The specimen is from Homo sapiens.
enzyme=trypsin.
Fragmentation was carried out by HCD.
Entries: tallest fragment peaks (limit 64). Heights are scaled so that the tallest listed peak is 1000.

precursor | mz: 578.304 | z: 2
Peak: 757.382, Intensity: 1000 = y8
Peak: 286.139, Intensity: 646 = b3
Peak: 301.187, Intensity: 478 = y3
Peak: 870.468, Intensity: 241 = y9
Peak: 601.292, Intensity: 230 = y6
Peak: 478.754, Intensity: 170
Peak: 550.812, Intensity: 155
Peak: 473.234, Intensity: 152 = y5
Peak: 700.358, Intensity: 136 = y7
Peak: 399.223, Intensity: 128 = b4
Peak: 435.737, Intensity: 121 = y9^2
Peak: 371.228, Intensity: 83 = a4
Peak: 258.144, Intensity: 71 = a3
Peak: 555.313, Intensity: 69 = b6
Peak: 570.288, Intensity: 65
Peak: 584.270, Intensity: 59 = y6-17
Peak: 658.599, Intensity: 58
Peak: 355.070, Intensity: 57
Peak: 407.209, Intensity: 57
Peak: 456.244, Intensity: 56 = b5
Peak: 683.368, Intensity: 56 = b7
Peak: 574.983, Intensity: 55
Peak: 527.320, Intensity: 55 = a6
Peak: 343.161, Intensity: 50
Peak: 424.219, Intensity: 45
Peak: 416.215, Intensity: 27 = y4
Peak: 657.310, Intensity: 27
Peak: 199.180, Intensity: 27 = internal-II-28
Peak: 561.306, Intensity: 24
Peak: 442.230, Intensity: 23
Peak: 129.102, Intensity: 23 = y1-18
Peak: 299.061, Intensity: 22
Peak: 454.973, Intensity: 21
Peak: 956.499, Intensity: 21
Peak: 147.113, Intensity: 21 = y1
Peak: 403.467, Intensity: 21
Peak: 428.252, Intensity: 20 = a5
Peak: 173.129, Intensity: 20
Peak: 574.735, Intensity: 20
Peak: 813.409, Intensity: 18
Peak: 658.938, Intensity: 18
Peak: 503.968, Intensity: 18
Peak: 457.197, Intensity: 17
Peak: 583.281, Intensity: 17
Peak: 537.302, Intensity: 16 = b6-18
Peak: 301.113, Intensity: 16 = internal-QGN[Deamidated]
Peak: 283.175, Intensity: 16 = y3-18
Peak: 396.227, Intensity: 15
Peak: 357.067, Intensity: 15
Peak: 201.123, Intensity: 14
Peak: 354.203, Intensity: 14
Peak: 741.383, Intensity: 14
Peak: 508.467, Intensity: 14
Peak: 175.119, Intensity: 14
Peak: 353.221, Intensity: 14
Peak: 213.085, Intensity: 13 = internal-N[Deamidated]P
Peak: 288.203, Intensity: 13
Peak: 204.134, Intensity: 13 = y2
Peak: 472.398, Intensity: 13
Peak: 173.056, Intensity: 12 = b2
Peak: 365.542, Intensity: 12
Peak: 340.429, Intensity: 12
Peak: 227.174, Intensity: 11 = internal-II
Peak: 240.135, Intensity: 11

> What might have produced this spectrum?
GDIIGVQGN[Deamidated]PGK 99%

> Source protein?
Lysine--tRNA ligase (KARS1, Q15046), residues 179 to 190.